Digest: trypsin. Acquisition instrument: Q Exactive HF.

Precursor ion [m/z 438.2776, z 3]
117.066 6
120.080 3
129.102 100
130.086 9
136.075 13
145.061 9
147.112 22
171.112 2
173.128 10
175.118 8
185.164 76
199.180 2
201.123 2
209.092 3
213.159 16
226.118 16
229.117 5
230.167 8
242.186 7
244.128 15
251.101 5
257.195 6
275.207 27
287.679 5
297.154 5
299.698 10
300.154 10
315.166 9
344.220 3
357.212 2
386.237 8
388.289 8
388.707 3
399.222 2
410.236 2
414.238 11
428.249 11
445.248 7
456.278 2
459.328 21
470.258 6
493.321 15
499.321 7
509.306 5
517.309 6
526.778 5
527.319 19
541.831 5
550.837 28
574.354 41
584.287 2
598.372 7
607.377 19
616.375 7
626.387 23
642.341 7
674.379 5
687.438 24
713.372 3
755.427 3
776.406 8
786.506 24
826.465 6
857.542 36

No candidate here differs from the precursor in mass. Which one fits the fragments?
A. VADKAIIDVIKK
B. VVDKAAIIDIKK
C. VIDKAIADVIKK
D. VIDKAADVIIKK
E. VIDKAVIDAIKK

E = VIDKAVIDAIKK. Number of matched b and y ions: 7 for A, 4 for B, 12 for C, 12 for D and 18 for E.

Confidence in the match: 99%
Marked peaks:
| m/z | ion |
|---|---|
| 147.112 | y1 +K |
| 275.207 | y2 +K |
| 388.289 | y3 +I |
| 459.328 | y4 +A |
| 230.167 | y4^2+ |
| 574.354 | y5 +D |
| 287.679 | y5^2+ |
| 687.438 | y6 +I |
| 344.220 | y6^2+ |
| 786.506 | y7 +V |
| 857.542 | y8 +A |
| 493.321 | y9^2+ +K |
| 550.837 | y10^2+ +D |
| 607.377 | y11^2+ +I |
| 213.159 | b2 +VI |
| 456.278 | b4 +DK |
| 527.319 | b5 +A |
| 626.387 | b6 +V |
| 129.102 | y1-18 |
| 130.086 | y1-17 |
| 257.195 | y2-18 |
| 541.831 | y10-18^2+ |
| 598.372 | y11-18^2+ |
| 509.306 | b5-18 |
| 185.164 | a2 |
| 499.321 | a5 |
| 171.112 | AV internal |
| 201.123 | ID-28 internal |
| 229.117 | ID internal |
| 242.186 | IK internal |
| 244.128 | DK internal |
| 300.154 | IDA internal |
| 315.166 | DKA internal |
| 357.212 | IDK internal |
| 399.222 | AVID internal |
| 428.249 | IDKA internal |